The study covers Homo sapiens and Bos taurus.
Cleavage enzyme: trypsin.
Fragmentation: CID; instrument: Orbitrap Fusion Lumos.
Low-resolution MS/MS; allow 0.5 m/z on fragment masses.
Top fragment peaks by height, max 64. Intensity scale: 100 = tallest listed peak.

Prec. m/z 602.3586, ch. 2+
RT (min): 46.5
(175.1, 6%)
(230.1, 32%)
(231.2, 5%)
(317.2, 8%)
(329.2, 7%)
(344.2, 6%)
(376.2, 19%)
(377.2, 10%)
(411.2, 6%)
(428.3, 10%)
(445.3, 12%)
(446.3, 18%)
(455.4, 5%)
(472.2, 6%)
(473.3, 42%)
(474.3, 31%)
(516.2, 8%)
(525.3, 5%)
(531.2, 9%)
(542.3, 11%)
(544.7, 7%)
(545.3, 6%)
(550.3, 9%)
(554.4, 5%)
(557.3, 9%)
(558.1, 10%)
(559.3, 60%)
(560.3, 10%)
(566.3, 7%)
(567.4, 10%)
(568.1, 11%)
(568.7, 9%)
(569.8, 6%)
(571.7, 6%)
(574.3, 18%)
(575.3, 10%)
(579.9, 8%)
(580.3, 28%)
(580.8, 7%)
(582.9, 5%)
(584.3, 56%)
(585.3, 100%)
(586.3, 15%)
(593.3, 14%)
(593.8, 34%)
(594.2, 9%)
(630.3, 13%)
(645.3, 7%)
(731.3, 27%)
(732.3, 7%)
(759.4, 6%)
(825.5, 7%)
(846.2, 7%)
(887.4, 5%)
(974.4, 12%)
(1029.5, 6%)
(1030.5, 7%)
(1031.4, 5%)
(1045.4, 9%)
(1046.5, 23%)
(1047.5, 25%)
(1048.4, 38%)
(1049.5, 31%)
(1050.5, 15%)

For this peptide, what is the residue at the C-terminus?
Lysine, K.

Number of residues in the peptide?
The peptide is 7 residues long.

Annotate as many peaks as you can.
376.2: y1+ +K[TMT6plex]
473.3: y2+ +P
574.3: y3+ +T
645.3: y4+ +A
759.4: y5+ +N
887.4: y6+ +Q
317.2: b1+ +[TMT6plex]-S
445.3: b2+ +Q
559.3: b3+ +N
630.3: b4+ +A
731.3: b5+ +T
455.4: y2-H2O+
557.3: y3-NH3+
428.3: b2-NH3+
542.3: b3-NH3+
531.2: a3+
593.8: p-H2O++
560.3: b3+ iso1
732.3: b5+ iso1

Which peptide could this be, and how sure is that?
[TMT6plex]-SQNATPK[TMT6plex]
Reliability: secure